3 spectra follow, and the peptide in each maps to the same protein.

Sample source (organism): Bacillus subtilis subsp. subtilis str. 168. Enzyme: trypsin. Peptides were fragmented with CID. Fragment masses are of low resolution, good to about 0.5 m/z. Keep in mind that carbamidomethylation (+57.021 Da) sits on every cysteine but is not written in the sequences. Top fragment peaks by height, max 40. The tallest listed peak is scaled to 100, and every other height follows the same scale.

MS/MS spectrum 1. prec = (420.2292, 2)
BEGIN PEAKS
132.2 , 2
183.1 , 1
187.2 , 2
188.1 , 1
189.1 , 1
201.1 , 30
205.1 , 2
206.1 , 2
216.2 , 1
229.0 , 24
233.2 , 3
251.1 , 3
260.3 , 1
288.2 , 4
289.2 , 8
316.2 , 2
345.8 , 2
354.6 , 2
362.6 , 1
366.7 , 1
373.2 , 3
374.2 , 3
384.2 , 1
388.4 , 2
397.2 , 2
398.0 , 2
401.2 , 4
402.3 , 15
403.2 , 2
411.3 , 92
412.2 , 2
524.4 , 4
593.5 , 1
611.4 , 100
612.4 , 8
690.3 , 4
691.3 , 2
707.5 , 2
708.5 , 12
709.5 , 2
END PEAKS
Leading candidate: LDSKYTL [very likely, 90%]
Annotation: 611.4 -> y5+ | 411.3 -> prec-H2O++ | 201.1 -> a2+ | 229.0 -> b2+ | 708.5 -> b6+ | 612.4 -> y5+ isotope | 288.2 -> a3+ | 524.4 -> y4+ | 690.3 -> b6-H2O+ | 233.2 -> y2+ | 132.2 -> y1+ | 316.2 -> b3+

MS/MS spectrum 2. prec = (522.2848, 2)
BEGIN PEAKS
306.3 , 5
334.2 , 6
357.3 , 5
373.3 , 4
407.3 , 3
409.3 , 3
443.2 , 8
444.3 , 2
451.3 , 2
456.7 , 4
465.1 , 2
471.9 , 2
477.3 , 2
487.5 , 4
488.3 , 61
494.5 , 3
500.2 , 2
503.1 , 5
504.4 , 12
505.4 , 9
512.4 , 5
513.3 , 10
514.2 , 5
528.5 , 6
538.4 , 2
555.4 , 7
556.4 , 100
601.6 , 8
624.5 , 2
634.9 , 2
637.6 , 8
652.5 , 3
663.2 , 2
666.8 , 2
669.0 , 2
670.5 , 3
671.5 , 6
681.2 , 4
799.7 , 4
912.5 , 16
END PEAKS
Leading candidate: ALEEIDAGLL [near certain, 99%]
Annotation: 556.4 -> b5+ | 488.3 -> y5+ | 912.5 -> b9+ | 513.3 -> prec-H2O++ | 443.2 -> b4+ | 671.5 -> b6+ | 373.3 -> y4+ | 538.4 -> b5-H2O+ | 444.3 -> b4+ isotope

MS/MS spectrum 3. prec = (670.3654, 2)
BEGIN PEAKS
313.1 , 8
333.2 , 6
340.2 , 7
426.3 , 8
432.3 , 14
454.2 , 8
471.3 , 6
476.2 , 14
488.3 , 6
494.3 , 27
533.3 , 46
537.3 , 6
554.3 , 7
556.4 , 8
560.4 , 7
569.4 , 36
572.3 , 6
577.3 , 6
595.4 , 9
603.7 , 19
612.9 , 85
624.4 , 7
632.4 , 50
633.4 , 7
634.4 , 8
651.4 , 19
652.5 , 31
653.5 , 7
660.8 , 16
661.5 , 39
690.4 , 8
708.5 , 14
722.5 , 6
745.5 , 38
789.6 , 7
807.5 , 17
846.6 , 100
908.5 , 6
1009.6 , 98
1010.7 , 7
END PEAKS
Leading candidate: DSKYTLVTVSAR [near certain, 99%]
Annotation: 846.6 -> y8+ | 1009.6 -> y9+ | 612.9 -> y11++ | 632.4 -> y6+ | 533.3 -> y5+ | 661.5 -> prec-H2O++ | 745.5 -> y7+ | 569.4 -> y10++ | 494.3 -> b4+ | 807.5 -> b7+ | 708.5 -> b6+ | 476.2 -> b4-H2O+ | 432.3 -> y4+ | 595.4 -> b5+ | 313.1 -> b3-H2O+ | 690.4 -> b6-H2O+ | 1010.7 -> y9+ isotope | 633.4 -> y6+ isotope | 789.6 -> b7-H2O+ | 333.2 -> y3+ | 577.3 -> b5-H2O+ | 908.5 -> b8+

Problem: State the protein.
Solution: DNA-directed RNA polymerase subunit omega (rpoZ, O35011).

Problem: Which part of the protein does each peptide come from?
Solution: LDSKYTL (13-19), DSKYTLVTVSAR (14-25), ALEEIDAGLL (50-59).

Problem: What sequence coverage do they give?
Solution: 34% of the protein: 23 of 67 residues.